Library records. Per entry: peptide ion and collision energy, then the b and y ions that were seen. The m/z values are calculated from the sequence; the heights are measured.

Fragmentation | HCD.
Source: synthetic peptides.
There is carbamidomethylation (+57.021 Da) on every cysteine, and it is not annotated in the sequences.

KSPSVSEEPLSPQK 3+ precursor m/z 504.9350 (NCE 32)
147.113 60 y1
157.097 20 b3++
216.134 30 b2
275.171 40 y2
293.663 10 b6++
335.200 579 y6++
372.224 539 y3
400.219 70 b4
422.706 20 b8++
459.256 470 y4
499.287 200 b5
572.340 180 y5
586.320 90 b6
669.393 999 y6
715.362 330 b7
798.436 80 y7
844.405 200 b8
927.478 20 y8
1014.510 20 y9

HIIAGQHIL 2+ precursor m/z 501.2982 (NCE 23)
132.102 40 y1
245.186 100 y2
251.150 490 b2
364.234 60 b3
379.209 929 b7++
382.245 40 y3
435.271 20 b4
435.751 999 b8++
492.293 160 b5
567.325 30 y5
620.352 220 b6
638.362 120 y6
751.446 679 y7
757.410 180 b7
864.530 120 y8

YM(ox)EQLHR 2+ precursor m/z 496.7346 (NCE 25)
175.119 250 y1
311.106 320 b2
312.178 260 y2
341.685 30 y5++
415.203 410 y6++
425.262 170 y3
440.149 80 b3
553.320 230 y4
568.207 70 b4
681.291 60 b5
682.363 999 y5
818.350 80 b6
829.398 150 y6

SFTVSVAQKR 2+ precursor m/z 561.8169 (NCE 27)
175.119 70 y1
235.108 320 b2
303.214 40 y2
336.155 310 b3
344.709 90 y6++
394.243 140 y7++
431.272 80 y3
435.224 40 b4
444.767 649 y8++
502.310 310 y4
518.301 100 y9++
522.256 30 b5
601.378 230 y5
688.410 999 y6
787.478 330 y7
888.526 420 y8

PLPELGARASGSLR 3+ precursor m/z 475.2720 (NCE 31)
175.119 30 y1
211.144 50 b2
437.746 30 y9++
494.288 130 y10++
558.810 80 y11++
590.326 20 y6
607.345 999 b6
663.878 60 y13++

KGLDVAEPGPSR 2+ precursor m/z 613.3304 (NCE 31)
175.119 40 y1
186.124 80 b2
299.208 80 b3
414.235 240 b4
513.278 999 y5
584.340 80 b6
642.321 200 y6
713.358 759 y7
812.426 400 y8
927.453 320 y9
1040.537 160 y10
1097.559 559 y11